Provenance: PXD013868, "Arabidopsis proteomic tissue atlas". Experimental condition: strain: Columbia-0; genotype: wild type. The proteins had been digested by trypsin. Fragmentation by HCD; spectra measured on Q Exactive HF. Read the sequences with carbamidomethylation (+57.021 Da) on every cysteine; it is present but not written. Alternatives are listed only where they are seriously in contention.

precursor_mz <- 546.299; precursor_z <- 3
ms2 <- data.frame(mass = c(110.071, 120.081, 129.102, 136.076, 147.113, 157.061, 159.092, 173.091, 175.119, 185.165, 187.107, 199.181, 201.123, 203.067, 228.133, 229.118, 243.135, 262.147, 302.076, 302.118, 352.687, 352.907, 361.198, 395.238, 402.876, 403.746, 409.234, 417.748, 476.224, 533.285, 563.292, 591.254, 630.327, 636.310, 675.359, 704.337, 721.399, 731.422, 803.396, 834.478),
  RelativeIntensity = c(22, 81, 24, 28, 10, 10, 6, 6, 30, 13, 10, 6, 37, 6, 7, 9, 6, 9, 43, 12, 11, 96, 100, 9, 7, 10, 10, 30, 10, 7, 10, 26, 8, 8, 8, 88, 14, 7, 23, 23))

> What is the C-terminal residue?
R, arginine.

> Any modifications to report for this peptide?
No, there is none to report.

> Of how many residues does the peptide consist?
Peptide length = 13 residues.

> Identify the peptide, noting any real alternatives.
KLHDLNLVLDDWR, 99%

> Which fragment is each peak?
  175.12 y1
  361.20 y2
  476.22 y3
  591.25 y4
  704.34 y5
  803.40 y6
  721.40 b6
  834.48 b7
  417.75 b7 2+
  352.69 b6-NH3 2+
  409.23 b7-NH3 2+
  630.33 b11-NH3 2+
  201.12 internal DL-CO
  228.13 internal LN
  229.12 internal DL
  110.07 H immonium
  159.09 W immonium

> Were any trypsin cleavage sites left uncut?
1 missed, following K1.